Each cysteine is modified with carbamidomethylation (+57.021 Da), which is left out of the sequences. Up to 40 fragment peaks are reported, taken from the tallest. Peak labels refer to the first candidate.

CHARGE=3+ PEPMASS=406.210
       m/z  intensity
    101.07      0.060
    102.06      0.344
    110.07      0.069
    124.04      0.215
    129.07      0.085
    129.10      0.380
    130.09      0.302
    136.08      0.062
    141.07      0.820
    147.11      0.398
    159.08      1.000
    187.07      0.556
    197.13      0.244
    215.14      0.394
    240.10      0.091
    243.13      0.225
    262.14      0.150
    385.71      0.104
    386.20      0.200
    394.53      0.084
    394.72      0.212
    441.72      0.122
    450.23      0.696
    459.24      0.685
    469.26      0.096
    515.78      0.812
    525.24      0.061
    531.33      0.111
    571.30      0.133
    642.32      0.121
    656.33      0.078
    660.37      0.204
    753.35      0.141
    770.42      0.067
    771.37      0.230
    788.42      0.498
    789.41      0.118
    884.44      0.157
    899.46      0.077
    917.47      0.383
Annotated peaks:
a2	159.08
y8^2	515.78
y7-H2O^2	450.23
y7^2	459.24
b2	187.07
y6	788.42
y1	147.11
internal-EI-CO	215.14
y7	917.47
y1-H2O	129.10
Imm-E	102.06
y1-NH3	130.09
internal-EI	243.13
y6^2	394.72
y5	660.37
y6-NH3^2	386.20
y2	262.14
y9-H2O^2	571.30
y4	531.33
y6-H2O^2	385.71
y7-H2O	899.46
y6-H2O	770.42
Imm-Q	101.07
Possible sequences: {"GEIEQERLDK": "50%", "GEIEQERIDK": "50%"}
Leucine and isoleucine cannot be told apart here.
Observed mass: 1215.608 Da

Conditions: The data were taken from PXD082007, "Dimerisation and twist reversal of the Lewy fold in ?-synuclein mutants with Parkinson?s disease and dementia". Material from Homo sapiens was analysed. Experimental condition: material: brain; extract: sarkosyl-insoluble fraction; clinical group: Parkinson's disease; method: label-free LC-MS/MS, Q Exactive Plus. The protease here was trypsin. Fragmentation by HCD.